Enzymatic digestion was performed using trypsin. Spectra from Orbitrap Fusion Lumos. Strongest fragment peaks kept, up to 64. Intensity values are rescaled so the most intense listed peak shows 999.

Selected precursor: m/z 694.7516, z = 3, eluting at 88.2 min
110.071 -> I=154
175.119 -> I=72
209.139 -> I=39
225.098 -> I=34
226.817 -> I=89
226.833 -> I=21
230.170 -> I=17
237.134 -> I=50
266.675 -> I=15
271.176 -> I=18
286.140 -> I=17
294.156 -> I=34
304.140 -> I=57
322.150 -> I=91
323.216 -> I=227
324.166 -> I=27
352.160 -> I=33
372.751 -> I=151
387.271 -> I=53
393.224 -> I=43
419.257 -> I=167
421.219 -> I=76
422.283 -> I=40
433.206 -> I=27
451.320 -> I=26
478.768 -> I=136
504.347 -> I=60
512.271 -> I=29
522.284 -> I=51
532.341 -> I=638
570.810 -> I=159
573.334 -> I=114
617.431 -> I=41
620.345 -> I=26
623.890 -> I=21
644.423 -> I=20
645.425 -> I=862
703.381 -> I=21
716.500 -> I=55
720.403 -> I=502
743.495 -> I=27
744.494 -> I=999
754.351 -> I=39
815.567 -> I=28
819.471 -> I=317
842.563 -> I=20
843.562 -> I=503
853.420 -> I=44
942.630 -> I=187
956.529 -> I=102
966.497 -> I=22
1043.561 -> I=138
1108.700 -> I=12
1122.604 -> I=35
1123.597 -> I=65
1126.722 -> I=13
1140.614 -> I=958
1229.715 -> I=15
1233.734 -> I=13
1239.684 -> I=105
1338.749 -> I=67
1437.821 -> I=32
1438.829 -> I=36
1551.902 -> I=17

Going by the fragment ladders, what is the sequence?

A neutral mass of 2081.233 Da follows from the precursor at m/z 694.7516 with charge 3+.

y ladder, read from the C-terminal end, beginning with water plus a proton (19.018):
y1 175.119: +156.101 = R
y3 387.271: +212.152 = tentatively L/I + V, order unknown
y(n) 573.334: +186.063 = tentatively W, or A + D, or E + G, order unknown
y(n) 720.403: +147.069 = F
y(n) 819.471: +99.068 = V
y(n) 956.529: +137.058 = H
y(n) 1043.561: +87.032 = S
y(n) 1140.614: +97.053 = P
y(n) 1239.684: +99.070 = V
y(n) 1338.749: +99.065 = V
y(n) 1437.821: +99.072 = V
Subtracting the last y ion from MH+: 644.42 = unidentified residues

Reading from the N-terminal end, the b series starts at a proton (1.007):
b1 419.257: +418.250 = N with the terminal +304.21
b2 532.341: +113.084 = L/I
b3 645.425: +113.084 = L/I
b4 744.494: +99.069 = V
b5 843.562: +99.068 = V
b6 942.630: +99.068 = V
b8 1126.722: +184.092 = tentatively P + S, order unknown

What the steps support is (+304.21)-NLLVVVPSHVF<gap 186.063><gap 212.152>R; they leave the rest open. Leu and Ile weigh the same, so both are written L.

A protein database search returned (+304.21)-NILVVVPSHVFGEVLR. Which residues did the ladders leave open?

- GE: calculated 186.064, observed 186.063
- VL: calculated 212.152, observed 212.152
Calculated mass 2081.232 Da; observed 2081.233 Da.

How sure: near certain, 99%
Annotation:
imm H	110.07
y1	175.12
HV-CO internal	209.14
SH internal	225.10
HV internal	237.13
y2-NH3	271.18
GEV internal	286.14
PSH-H2O internal	304.14
PSH internal	322.15
SHV internal	324.17
y3	387.27
b1	419.26
VPSH internal	421.22
VFGE internal	433.21
y8²⁺	478.77
a2	504.35
y9²⁺	522.28
b2	532.34
y10²⁺	570.81
y5	573.33
a3	617.43
y11²⁺	620.35
b3	645.43
y6-NH3	703.38
a4	716.50
y6	720.40
b4	744.49
a5	815.57
y7	819.47
b5	843.56
b6	942.63
y8	956.53
y9	1043.56
b8-H2O	1108.70
y10-H2O	1122.60
y10-NH3	1123.60
b8	1126.72
y10	1140.61
y11	1239.68
y12	1338.75
y13	1437.82
y13 iso1	1438.83